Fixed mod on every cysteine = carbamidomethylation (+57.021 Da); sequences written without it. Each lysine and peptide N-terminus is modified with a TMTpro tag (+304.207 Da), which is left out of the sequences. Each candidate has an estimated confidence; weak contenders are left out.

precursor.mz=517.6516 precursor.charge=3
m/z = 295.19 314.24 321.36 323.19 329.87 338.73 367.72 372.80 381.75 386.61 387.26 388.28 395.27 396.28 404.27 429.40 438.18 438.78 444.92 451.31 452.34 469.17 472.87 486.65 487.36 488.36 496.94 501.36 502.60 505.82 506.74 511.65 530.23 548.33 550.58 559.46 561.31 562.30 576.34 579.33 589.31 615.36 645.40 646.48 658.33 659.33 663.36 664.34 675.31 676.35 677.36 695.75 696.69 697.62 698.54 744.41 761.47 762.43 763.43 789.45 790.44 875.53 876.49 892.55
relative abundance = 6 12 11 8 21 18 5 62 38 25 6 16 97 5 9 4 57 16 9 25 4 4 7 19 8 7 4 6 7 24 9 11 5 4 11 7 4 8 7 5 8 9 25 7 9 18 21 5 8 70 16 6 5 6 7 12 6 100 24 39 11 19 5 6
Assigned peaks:
| m/z | ion |
|---|---|
| 451.31 | y1 |
| 548.33 | y2 |
| 676.35 | y3 |
| 338.73 | y3²⁺ |
| 789.45 | y4 |
| 395.27 | y4²⁺ |
| 559.46 | y7²⁺ |
| 762.43 | b4 |
| 381.75 | b4²⁺ |
| 875.53 | b5 |
| 438.18 | b5²⁺ |
| 744.41 | b4-H2O |
| 372.80 | b4-H2O²⁺ |
| 511.65 | parent-H2O³⁺ |
| 452.34 | y1 isotope |
| 677.36 | y3 isotope |
| 763.43 | b4 isotope |
| 790.44 | y4 isotope |
| 876.49 | b5 isotope |
What it could be:
#1 ELNTLQPK (tentative, 60%)
#2 ELNTLPQK (doubtful, 30%)
The order of two neighbouring residues is in doubt.
Measured neutral mass: 1549.933 Da

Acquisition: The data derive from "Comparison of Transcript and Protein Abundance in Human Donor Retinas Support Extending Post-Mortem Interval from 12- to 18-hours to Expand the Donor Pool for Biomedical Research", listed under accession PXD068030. Sample source (organism): Homo sapiens. Proteolytic enzyme: trypsin. Spectra were recorded on Orbitrap Eclipse using CID fragmentation. MS2 resolution: low (0.5 m/z tolerance).